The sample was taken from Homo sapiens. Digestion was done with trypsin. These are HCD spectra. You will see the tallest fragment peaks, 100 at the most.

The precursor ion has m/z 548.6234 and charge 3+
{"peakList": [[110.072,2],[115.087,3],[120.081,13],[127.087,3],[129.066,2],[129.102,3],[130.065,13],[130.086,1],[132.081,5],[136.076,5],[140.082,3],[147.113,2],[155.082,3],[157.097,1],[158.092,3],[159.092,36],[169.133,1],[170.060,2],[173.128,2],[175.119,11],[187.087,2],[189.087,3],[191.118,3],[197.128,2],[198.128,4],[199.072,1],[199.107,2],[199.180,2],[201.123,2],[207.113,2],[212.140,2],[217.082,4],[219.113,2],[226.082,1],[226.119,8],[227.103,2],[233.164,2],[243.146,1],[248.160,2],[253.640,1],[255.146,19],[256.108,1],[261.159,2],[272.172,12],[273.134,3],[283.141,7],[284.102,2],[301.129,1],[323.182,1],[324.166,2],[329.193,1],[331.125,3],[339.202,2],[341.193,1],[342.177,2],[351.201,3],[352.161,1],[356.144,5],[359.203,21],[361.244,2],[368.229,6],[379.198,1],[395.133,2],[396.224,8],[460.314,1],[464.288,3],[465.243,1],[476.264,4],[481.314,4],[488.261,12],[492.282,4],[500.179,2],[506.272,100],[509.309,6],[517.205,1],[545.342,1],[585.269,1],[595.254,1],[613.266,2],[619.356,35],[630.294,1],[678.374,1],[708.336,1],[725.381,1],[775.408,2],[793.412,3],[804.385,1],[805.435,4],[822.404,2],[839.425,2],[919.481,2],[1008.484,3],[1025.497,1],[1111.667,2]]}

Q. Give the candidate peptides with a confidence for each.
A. GPQILSENWLFSPR
Reliability: 99%
Not ruled out: none

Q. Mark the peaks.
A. 120.081 (imm(F)) | 127.087 (a2) | 155.082 (b2) | 158.092 (y1-NH3) | 159.092 (imm(W)) | 173.128 (internal LS-CO) | 175.119 (y1) | 189.087 (internal SE-CO) | 199.072 (internal SE-H2O) | 201.123 (internal LS) | 217.082 (internal SE) | 226.119 (internal PQ) | 233.164 (internal LF-CO) | 253.640 (y4++) | 255.146 (a3) | 261.159 (internal LF) | 272.172 (y2) | 273.134 (internal NW-CO) | 283.141 (b3) | 301.129 (internal NW) | 331.125 (internal SEN) | 339.202 (internal PQI) | 341.193 (y3-H2O) | 342.177 (y3-NH3) | 359.203 (y3) | 368.229 (a4) | 379.198 (b4-NH3) | 396.224 (b4) | 481.314 (a5) | 488.261 (y4-H2O) | 492.282 (b5-NH3) | 506.272 (y4) | 509.309 (b5) | 517.205 (internal SENW) | 619.356 (y5) | 725.381 (b7) | 805.435 (y6) | 822.404 (b8-NH3) | 839.425 (b8) | 919.481 (y7) | 1008.484 (b9-NH3) | 1025.497 (b9)

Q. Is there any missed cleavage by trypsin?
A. Zero missed sites.

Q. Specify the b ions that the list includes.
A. b2, b3, b4, b5, b7, b8 and b9.

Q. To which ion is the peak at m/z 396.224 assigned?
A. It is b4 at m/z 396.224: the first 4 residues (GPQI), charge 1+.